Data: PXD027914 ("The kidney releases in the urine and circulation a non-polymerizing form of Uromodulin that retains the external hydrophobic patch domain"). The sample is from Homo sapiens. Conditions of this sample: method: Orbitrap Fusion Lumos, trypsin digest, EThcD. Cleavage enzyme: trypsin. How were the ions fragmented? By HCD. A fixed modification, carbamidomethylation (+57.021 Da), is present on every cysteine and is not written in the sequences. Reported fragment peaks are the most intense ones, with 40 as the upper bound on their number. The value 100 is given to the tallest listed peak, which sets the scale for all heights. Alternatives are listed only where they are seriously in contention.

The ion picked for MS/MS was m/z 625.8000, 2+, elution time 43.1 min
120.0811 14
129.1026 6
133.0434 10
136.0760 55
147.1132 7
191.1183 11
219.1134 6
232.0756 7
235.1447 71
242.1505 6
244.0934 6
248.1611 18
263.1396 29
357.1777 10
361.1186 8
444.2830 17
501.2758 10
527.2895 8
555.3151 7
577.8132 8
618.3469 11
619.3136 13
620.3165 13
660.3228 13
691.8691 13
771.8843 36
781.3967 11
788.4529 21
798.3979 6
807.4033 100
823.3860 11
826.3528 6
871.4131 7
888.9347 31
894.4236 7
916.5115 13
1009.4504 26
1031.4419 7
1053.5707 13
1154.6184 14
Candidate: LQDAYGGWANR
Est. probability: 90%
Chemical formula: C55H79N17O17 | Calculated monoisotopic mass: 1249.5840 Da | Precursor mass error: +1.2 ppm | Share of listed intensity explained: 19% | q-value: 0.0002 | Source protein: Klotho (KL, Q9UEF7) | Position in protein: 200-210 | Organism: Homo sapiens | Residues whose order the peaks leave open: L1-Q2, G6-R11
Assignments: immonium Y (136.0760), b(2) (242.1505), b(3) (357.1777), y(6) (660.3228), y(7) (823.3860), y(8) (894.4236), y(9) (1009.4504)